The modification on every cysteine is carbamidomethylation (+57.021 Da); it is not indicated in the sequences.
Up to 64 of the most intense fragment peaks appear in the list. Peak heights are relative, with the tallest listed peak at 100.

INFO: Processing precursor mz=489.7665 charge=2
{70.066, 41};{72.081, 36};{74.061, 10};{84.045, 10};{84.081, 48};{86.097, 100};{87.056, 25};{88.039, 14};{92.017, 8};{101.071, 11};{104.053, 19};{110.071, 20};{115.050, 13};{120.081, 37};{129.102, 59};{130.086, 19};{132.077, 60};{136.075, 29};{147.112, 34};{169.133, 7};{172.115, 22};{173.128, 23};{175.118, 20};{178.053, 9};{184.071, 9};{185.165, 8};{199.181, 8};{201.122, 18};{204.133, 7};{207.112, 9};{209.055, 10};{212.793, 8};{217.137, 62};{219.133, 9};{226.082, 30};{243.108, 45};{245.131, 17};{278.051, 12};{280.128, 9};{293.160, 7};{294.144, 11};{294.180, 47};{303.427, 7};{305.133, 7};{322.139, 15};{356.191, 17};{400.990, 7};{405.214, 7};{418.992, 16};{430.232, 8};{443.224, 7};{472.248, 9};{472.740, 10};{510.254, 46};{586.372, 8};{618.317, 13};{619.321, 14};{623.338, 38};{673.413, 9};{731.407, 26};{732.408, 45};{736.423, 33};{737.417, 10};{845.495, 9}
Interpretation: NQLISEFK [0.99]
Mods: none
Chemical formula: C44H71N11O14
Error: +0.3 ppm
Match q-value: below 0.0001
Organism: Bacillus atrophaeus
Precursor neutral mass: 977.518 Da
Peak assignments: y1 +K (147.11); y2 +F (294.18); y4 +SE (510.25); y5 +I (623.34); y6 +L (736.42); b2 +NQ (243.11); b3 +L (356.19); y1-H2O (129.10); y1-NH3 (130.09); y3-H2O (405.21); b2-NH3 (226.08); a1 (87.06); immonium E-H2O (84.05); immonium K-NH3 (84.08); immonium L/I (86.10); immonium Q (101.07); immonium F (120.08)

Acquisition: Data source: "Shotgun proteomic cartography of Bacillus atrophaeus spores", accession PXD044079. Sample source (organism): Bacillus atrophaeus ATCC 9372. Recorded for this sample: strain: ATCC 9372; material: spores; extract: SDS-PAGE single band, trypsin digest. Enzymatic digestion was performed using trypsin. The instrument used was Q Exactive HF.